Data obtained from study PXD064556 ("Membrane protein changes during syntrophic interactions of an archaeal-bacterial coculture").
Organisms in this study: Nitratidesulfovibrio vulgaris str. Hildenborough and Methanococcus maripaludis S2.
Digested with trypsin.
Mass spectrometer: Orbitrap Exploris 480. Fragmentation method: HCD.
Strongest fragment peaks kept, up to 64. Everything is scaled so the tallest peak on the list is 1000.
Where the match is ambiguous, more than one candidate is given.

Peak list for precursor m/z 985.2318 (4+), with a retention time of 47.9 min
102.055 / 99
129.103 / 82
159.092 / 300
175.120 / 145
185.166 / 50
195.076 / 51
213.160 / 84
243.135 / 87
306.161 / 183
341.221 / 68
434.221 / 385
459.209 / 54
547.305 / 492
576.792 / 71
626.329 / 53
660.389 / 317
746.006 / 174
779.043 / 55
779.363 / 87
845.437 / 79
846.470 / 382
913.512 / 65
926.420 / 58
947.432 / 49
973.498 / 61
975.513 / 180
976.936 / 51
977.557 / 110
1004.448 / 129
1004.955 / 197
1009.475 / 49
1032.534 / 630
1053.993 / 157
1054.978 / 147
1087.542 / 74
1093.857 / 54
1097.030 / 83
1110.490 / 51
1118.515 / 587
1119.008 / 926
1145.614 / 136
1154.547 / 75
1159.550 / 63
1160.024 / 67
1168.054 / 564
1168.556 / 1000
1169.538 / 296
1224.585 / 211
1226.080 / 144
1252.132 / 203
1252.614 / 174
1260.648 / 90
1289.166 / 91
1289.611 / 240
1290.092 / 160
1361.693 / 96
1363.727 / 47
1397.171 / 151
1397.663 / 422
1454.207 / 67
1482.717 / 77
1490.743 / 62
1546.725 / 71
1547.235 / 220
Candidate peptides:
1) SMTAEETHLNHRLEEDNVEVIETDLGEWIIQMR [99%]
PTMs: none
Species: Nitratidesulfovibrio vulgaris
Measured neutral mass: 3936.898 Da
Assignments:
175.120,y1
306.161,y2
434.221,y3
547.305,y4
660.389,y5
846.470,y6
975.513,y7
1032.534,y8
1145.614,y9
1260.648,y10
1361.693,y11
1490.743,y12
947.432,b16^2
1004.448,b17^2
1053.993,b18^2
1118.515,b19^2
746.006,b19^3
1224.585,b21^2
1546.725,b27^2
185.166,internal VI-28
213.160,internal VI
243.135,internal LE
459.209,internal IETD
102.055,imm(E)
159.092,imm(W)
1004.955,b17^2 isotope
1119.008,b19^2 isotope
1547.235,b27^2 isotope